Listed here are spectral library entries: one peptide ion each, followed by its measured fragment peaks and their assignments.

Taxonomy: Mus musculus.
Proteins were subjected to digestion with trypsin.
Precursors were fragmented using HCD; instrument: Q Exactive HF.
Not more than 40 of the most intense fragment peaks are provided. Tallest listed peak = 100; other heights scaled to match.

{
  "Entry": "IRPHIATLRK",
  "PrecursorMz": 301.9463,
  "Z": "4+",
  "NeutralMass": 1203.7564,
  "mz": [110.071, 120.081, 129.103, 130.086, 136.076, 147.113, 159.076, 169.134, 175.119, 197.128, 213.466, 215.139, 223.155, 230.149, 238.658, 248.160, 251.150, 252.656, 253.166, 265.134, 272.173, 286.187, 294.181, 294.695, 295.200, 309.199, 311.172, 337.659, 359.562, 361.246, 389.250, 408.224, 416.299, 460.290, 476.314, 504.304, 507.292, 517.348, 571.357, 588.385],
  "intensity": [22, 31, 51, 39, 7, 60, 6, 39, 23, 38, 20, 7, 7, 6, 100, 36, 6, 19, 25, 6, 19, 12, 20, 7, 12, 14, 18, 13, 6, 13, 12, 27, 19, 16, 7, 51, 64, 20, 7, 32],
  "assignment": ["imm H", "", "y1-H2O", "y1-NH3", "", "y1", "", "", "b3-H2O²⁺", "", "", "", "", "b6³⁺", "", "", "", "b4²⁺", "b2-NH3", "", "", "y2-NH3", "", "y5²⁺", "", "b5²⁺", "", "", "", "", "", "", "y3", "", "a4", "b4", "", "y4", "y5-NH3", "y5"]
}
Conf.: 0.99